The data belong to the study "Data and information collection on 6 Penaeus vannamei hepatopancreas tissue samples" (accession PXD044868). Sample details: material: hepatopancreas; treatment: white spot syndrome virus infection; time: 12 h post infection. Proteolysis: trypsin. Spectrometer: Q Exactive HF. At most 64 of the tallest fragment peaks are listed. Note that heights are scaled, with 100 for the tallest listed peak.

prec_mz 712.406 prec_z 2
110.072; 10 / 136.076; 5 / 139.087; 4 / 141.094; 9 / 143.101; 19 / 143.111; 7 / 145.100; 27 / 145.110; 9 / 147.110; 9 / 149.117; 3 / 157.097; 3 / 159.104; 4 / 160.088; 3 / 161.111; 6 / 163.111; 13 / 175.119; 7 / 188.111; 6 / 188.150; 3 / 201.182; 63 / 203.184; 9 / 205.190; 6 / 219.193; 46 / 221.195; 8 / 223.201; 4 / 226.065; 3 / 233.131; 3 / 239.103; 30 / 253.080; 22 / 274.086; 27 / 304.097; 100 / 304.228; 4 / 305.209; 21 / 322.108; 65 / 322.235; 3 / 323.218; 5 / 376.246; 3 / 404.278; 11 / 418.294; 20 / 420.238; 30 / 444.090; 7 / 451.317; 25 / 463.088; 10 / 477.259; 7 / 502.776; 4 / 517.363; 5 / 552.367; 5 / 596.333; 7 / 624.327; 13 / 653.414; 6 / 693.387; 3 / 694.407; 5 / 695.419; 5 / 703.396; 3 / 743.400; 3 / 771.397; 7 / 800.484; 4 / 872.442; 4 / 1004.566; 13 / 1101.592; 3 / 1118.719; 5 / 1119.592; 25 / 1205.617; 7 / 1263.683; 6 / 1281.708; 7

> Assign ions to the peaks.
451.317,y(1)
552.367,y(2)
653.414,y(3)
800.484,y(4)
1004.566,y(6)
420.238,b(1)
477.259,b(2)
624.327,b(3)
771.397,b(4)
872.442,b(5)
596.333,a(3)
743.400,a(4)
703.396,precursor-H2O^2
305.209,cleaved tag

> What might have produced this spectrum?
1) [+304.2054]-DGFFTTK[+304.2054] [almost certain]

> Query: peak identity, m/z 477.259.
Peak at m/z 477.259, assigned b(2): the first 2 residues (DG), charge 1+.